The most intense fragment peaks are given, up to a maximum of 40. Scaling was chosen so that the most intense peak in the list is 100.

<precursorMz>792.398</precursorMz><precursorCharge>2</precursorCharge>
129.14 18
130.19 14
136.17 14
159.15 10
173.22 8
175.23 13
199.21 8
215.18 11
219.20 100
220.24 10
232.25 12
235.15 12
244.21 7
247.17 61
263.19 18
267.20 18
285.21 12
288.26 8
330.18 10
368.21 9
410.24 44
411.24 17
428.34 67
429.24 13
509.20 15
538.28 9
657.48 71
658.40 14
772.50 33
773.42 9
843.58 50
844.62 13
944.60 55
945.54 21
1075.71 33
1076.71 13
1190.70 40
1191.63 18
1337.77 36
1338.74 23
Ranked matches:
  VFFDMTADTKPVGR | very strong
Mods: none
Formula: C71H110N18O21S
Calculated mass: 1582.7814 Da
Explained intensity: 82%
Identified fragments: 175.23 is y_1 | 232.25 is y_2 | 428.34 is y_4 | 657.48 is y_6 | 772.50 is y_7 | 843.58 is y_8 | 944.60 is y_9 | 1075.71 is y_10 | 1190.70 is y_11 | 1337.77 is y_12 | 247.17 is b_2 | 509.20 is b_4 | 215.18 is y_2-NH3 | 410.24 is y_4-H2O | 219.20 is a_2 | 538.28 is y_10++ or y_5-H2O | 411.24 is y_4-H2O isotope | 429.24 is y_4 isotope | 658.40 is y_6 isotope | 773.42 is y_7 isotope | 844.62 is y_8 isotope | 945.54 is y_9 isotope | 1076.71 is y_10 isotope | 1191.63 is y_11 isotope | 1338.74 is y_12 isotope

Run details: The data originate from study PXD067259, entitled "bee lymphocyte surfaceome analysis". Material from Apis mellifera was analysed. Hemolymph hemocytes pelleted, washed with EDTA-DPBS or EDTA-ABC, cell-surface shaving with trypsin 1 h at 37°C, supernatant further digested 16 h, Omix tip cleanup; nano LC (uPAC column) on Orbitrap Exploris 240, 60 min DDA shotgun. The sample: material: hemocytes; extract: cell-surface tryptic shaving peptides. Proteins were cut into peptides with trypsin. Mass spectrometer Orbitrap Exploris 240, fragmentation HCD. Fragment tolerance: 0.5 m/z.